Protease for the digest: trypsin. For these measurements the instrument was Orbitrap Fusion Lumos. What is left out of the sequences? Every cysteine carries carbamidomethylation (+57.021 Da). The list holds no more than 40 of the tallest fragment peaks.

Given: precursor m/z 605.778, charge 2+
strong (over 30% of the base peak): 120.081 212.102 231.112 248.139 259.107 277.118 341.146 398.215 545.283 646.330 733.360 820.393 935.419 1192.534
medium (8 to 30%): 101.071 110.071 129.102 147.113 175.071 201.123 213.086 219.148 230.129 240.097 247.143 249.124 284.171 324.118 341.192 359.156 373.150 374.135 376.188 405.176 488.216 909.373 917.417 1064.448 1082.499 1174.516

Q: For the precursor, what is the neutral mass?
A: The expression (m/z − 1.00728) × 2 evaluates to 1209.541 Da.

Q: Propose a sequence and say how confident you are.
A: {"QFDSSTFGGHK": 0.99}

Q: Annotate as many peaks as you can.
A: {"y1+": 147.113, "y2+": 284.171, "y3+": 341.192, "y4+": 398.215, "y5+": 545.283, "y6+": 646.330, "y7+": 733.360, "y8+": 820.393, "y9+": 935.419, "b10+": 1064.448, "y1-H2O+": 129.102, "y9-H2O+": 917.417, "b2-NH3+": 259.107, "b3-H2O+": 373.150, "b3-NH3+": 374.135, "b9-H2O+": 909.373, "a1+": 101.071, "a2+": 248.139, "internal SS": 175.071, "internal TF-H2O": 231.112, "internal TF": 249.124, "immonium H": 110.071, "immonium F": 120.081}